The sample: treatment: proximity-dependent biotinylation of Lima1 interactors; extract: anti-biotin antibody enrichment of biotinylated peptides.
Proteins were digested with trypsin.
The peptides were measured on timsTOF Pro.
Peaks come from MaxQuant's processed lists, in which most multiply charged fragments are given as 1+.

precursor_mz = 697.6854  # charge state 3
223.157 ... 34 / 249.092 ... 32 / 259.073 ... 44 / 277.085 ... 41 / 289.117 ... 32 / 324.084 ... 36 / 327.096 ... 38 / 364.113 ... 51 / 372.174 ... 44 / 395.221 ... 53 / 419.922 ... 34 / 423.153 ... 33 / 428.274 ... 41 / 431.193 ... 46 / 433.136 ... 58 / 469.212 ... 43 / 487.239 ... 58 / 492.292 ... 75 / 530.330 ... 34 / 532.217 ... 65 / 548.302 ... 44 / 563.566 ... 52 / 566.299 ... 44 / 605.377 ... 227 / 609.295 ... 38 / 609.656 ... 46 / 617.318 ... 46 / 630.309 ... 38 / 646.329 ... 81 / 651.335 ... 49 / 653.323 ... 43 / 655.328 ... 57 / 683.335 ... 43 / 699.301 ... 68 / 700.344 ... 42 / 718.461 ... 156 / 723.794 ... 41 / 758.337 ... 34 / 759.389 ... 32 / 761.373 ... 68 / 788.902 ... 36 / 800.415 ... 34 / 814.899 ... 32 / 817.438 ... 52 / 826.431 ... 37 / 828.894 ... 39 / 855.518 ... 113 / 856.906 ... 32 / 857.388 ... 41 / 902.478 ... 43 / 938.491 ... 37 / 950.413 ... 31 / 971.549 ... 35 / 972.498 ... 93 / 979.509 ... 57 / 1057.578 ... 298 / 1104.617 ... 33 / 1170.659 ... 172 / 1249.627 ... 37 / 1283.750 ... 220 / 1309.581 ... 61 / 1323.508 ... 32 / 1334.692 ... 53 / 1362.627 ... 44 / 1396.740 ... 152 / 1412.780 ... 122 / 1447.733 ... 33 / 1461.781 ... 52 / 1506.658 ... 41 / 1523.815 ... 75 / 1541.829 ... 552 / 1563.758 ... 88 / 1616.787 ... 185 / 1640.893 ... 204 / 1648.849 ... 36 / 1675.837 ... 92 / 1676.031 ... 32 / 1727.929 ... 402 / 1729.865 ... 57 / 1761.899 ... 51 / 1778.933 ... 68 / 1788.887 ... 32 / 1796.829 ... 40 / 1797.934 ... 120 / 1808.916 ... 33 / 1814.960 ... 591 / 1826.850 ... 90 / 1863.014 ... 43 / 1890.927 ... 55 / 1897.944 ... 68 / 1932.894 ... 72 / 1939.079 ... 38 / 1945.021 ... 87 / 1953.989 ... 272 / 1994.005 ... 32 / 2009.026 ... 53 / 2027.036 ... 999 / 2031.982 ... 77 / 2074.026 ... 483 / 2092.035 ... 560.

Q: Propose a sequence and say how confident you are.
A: M[Oxidation]ESSVEELISDHLLAVFR, probability 0.99

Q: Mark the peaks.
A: y4 492.292, y5 +L 605.377, y6 +L 718.461, y7 +H 855.518, y9 +SD 1057.578, y10 +I 1170.659, y11 +L 1283.750, y12 +E 1412.780, y13 +E 1541.829, y14 +V 1640.893, y15 +S 1727.929, y16 +S 1814.960, y17(2+) +E 972.498, b2 +M[Oxidation]E 277.085, b3 +S 364.113, y13-H2O 1523.815, y16-NH3 1797.934, b2-H2O 259.073, b4-H2O 433.136, b8-CH4SO 857.388, b12-CH4SO 1309.581, a2 249.092, internal EEL 372.174

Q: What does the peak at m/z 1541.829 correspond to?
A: Identity of m/z 1541.829: y13 - the last 13 residues (EELISDHLLAVFR), charge 1+.